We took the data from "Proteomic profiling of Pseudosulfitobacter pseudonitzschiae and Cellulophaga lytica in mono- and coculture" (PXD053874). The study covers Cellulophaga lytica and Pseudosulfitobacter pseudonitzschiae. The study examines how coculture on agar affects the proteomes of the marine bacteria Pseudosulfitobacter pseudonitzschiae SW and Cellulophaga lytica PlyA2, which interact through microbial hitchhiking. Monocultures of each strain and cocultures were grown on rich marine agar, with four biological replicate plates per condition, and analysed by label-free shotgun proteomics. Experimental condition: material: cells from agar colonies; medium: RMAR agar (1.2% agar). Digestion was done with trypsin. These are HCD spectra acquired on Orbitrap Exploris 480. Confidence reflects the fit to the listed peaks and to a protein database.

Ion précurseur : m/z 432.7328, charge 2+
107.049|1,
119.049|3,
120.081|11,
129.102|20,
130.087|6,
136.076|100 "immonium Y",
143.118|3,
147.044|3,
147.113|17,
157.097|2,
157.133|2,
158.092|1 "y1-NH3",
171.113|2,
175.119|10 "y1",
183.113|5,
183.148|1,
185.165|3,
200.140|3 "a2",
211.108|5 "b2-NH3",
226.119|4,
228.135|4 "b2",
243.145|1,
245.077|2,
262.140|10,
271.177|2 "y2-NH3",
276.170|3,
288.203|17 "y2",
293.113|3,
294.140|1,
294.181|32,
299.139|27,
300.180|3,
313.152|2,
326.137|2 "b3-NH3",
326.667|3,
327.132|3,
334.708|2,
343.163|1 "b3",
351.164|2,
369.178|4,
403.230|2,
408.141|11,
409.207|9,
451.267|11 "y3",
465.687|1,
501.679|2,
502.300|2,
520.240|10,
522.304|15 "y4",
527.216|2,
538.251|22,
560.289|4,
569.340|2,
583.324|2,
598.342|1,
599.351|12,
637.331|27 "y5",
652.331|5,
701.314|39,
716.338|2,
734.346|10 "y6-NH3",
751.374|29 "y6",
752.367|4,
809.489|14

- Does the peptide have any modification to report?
  No, nothing to report.

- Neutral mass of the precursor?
  The calculation (m/z − 1.00728) × 2 returns 863.451 Da.

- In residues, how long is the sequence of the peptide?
  The peptide is 7 residues long.

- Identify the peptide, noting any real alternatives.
  LNDAYLR - high, 99%

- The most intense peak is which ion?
  m/z 136.076 is due to immonium Y, that is, the immonium ion of tyrosine.

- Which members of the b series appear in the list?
  b2 and b3.

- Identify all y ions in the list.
  y1, y2, y3, y4, y5 and y6.